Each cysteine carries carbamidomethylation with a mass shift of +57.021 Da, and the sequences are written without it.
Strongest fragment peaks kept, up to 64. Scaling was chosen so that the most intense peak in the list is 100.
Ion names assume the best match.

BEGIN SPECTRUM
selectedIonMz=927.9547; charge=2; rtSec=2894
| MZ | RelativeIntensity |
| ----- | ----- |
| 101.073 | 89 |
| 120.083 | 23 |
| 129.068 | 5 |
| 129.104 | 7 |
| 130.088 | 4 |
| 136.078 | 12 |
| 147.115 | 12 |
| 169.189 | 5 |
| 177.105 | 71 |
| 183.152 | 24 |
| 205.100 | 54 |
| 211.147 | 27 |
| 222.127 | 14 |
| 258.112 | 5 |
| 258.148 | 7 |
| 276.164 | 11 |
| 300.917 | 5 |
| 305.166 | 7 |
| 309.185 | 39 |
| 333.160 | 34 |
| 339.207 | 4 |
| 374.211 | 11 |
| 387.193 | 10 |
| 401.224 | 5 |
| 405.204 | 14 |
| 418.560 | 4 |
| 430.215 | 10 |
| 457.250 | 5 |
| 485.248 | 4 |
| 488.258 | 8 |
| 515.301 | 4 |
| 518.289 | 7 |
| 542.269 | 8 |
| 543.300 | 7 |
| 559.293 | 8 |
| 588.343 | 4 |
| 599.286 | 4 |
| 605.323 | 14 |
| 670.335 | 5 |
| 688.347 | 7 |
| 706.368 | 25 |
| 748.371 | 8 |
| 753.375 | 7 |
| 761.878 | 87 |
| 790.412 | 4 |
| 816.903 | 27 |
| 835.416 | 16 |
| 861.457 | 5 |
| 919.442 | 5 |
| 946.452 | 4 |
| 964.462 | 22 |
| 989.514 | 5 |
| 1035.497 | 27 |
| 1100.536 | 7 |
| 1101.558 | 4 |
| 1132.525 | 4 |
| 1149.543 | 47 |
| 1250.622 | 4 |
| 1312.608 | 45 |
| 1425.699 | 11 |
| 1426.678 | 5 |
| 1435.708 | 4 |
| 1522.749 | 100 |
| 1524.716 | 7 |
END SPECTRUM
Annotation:
147.115 → y1
405.204 → y3
518.289 → y4
605.323 → y5
835.416 → y7
964.462 → y8
1035.497 → y9
1312.608 → y11
1425.699 → y12
1522.749 → y13
761.878 → y13^2+
205.100 → b2
333.160 → b3
430.215 → b4
543.300 → b5
706.368 → b6
1149.543 → b10
129.104 → y1-H2O
130.088 → y1-NH3
258.148 → y2-H2O
387.193 → y3-H2O
946.452 → y8-H2O
816.903 → y14-H2O^2+
177.105 → a2
305.166 → a3
919.442 → p-NH3^2+
183.152 → int(PL-CO)
211.147 → int(PL)
339.207 → int(QPL)
374.211 → int(PLY)
488.258 → int(PLYN)
559.293 → int(PLYNA)
101.073 → imm(Q)
120.083 → imm(F)
136.078 → imm(Y)
Call: GFQPLYNAEETSIEEK (99%)
Modified residues: none
Calculated monoisotopic mass: 1853.8683 Da
Mass error: +14.3 ppm
Share of listed intensity explained: 82%
Backbone bonds with an ion: 13 of 15
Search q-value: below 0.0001
Protein: Formate--tetrahydrofolate ligase (fhs, A0AAW8RBG7)
Measured neutral mass: 1853.895 Da
Stretches of unproven order: G1-F2

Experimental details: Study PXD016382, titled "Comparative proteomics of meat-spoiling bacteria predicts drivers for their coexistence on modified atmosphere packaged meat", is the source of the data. Sample conditions: material: bacterial cells; medium: meat simulation medium; time: exponential growth phase. The sample was digested using trypsin. Instrument: Q Exactive HF-X, HCD.